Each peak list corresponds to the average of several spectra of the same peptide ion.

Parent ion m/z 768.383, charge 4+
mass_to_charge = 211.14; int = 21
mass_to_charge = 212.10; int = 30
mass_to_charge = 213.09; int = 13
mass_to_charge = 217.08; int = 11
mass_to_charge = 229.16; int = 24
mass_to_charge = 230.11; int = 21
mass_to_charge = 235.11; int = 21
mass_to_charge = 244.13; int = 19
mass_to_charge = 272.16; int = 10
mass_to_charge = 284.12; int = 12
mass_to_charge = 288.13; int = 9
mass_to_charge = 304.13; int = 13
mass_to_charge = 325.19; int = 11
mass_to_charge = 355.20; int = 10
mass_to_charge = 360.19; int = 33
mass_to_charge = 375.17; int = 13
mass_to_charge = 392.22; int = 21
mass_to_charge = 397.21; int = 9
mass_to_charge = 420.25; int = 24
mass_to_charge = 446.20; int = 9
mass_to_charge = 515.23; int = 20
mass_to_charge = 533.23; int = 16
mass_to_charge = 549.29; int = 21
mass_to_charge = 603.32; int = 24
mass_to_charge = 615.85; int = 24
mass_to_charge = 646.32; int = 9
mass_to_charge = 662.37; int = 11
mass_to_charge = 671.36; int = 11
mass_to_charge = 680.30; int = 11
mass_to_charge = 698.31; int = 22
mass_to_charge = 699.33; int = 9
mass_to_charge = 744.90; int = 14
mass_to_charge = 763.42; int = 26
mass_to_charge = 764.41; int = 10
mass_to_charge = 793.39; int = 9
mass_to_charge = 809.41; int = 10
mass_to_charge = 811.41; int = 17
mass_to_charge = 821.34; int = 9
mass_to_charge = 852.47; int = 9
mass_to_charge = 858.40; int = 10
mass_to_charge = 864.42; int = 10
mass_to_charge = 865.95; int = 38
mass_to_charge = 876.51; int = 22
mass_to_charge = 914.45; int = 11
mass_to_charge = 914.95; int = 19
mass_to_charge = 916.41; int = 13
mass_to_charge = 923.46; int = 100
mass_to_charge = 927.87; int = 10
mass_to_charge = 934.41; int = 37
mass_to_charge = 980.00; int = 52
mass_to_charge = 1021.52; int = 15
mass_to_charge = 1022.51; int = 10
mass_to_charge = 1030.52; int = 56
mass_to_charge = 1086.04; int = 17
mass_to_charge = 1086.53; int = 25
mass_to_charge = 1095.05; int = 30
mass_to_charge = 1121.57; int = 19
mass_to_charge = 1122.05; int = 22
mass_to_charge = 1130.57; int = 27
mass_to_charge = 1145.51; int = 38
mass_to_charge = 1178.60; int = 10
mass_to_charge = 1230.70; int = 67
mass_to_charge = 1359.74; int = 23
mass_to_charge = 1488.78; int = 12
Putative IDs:
  FSSAFSALAETLDNQEEPEKLTIESSVK - 99%
Mods: none; Calculated mass: 3069.5030 Da; Explained intensity: 65%; Order not fixed by the main ion series: F1-S2, S3-A7, N14-Q15, P18-K20, S25-K28
Fragment annotation:
mass_to_charge = 211.14; int = 21; ann = unknown
mass_to_charge = 212.10; int = 30; ann = unknown
mass_to_charge = 213.09; int = 13; ann = unknown
mass_to_charge = 217.08; int = 11; ann = int(ES)
mass_to_charge = 229.16; int = 24; ann = y2-NH3
mass_to_charge = 230.11; int = 21; ann = unknown
mass_to_charge = 235.11; int = 21; ann = b2
mass_to_charge = 244.13; int = 19; ann = unknown
mass_to_charge = 272.16; int = 10; ann = int(SAL)
mass_to_charge = 284.12; int = 12; ann = unknown
mass_to_charge = 288.13; int = 9; ann = unknown
mass_to_charge = 304.13; int = 13; ann = b3-H2O
mass_to_charge = 325.19; int = 11; ann = unknown
mass_to_charge = 355.20; int = 10; ann = int(PEK)
mass_to_charge = 360.19; int = 33; ann = unknown
mass_to_charge = 375.17; int = 13; ann = b4-H2O
mass_to_charge = 392.22; int = 21; ann = unknown
mass_to_charge = 397.21; int = 9; ann = unknown
mass_to_charge = 420.25; int = 24; ann = y4
mass_to_charge = 446.20; int = 9; ann = unknown
mass_to_charge = 515.23; int = 20; ann = unknown
mass_to_charge = 533.23; int = 16; ann = unknown
mass_to_charge = 549.29; int = 21; ann = y5
mass_to_charge = 603.32; int = 24; ann = unknown
mass_to_charge = 615.85; int = 24; ann = y11²⁺
mass_to_charge = 646.32; int = 9; ann = unknown
mass_to_charge = 662.37; int = 11; ann = y6
mass_to_charge = 671.36; int = 11; ann = y12-H2O²⁺
mass_to_charge = 680.30; int = 11; ann = b7-H2O
mass_to_charge = 698.31; int = 22; ann = b7
mass_to_charge = 699.33; int = 9; ann = unknown
mass_to_charge = 744.90; int = 14; ann = y13²⁺
mass_to_charge = 763.42; int = 26; ann = y7
mass_to_charge = 764.41; int = 10; ann = unknown
mass_to_charge = 793.39; int = 9; ann = b8-H2O
mass_to_charge = 809.41; int = 10; ann = unknown
mass_to_charge = 811.41; int = 17; ann = b8
mass_to_charge = 821.34; int = 9; ann = unknown
mass_to_charge = 852.47; int = 9; ann = unknown
mass_to_charge = 858.40; int = 10; ann = unknown
mass_to_charge = 864.42; int = 10; ann = unknown
mass_to_charge = 865.95; int = 38; ann = y15²⁺
mass_to_charge = 876.51; int = 22; ann = y8
mass_to_charge = 914.45; int = 11; ann = y16-H2O²⁺
mass_to_charge = 914.95; int = 19; ann = y16-NH3²⁺
mass_to_charge = 916.41; int = 13; ann = unknown
mass_to_charge = 923.46; int = 100; ann = y16²⁺
mass_to_charge = 927.87; int = 10; ann = unknown
mass_to_charge = 934.41; int = 37; ann = unknown
mass_to_charge = 980.00; int = 52; ann = y17²⁺
mass_to_charge = 1021.52; int = 15; ann = y18-H2O²⁺
mass_to_charge = 1022.51; int = 10; ann = unknown
mass_to_charge = 1030.52; int = 56; ann = y18²⁺
mass_to_charge = 1086.04; int = 17; ann = y19-H2O²⁺
mass_to_charge = 1086.53; int = 25; ann = y19-NH3²⁺
mass_to_charge = 1095.05; int = 30; ann = y19²⁺
mass_to_charge = 1121.57; int = 19; ann = y20-H2O²⁺
mass_to_charge = 1122.05; int = 22; ann = y20-NH3²⁺
mass_to_charge = 1130.57; int = 27; ann = y20²⁺
mass_to_charge = 1145.51; int = 38; ann = unknown
mass_to_charge = 1178.60; int = 10; ann = y21-NH3²⁺
mass_to_charge = 1230.70; int = 67; ann = y11
mass_to_charge = 1359.74; int = 23; ann = y12
mass_to_charge = 1488.78; int = 12; ann = y13

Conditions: organism=Escherichia coli. MS2 fragmentation method: HCD.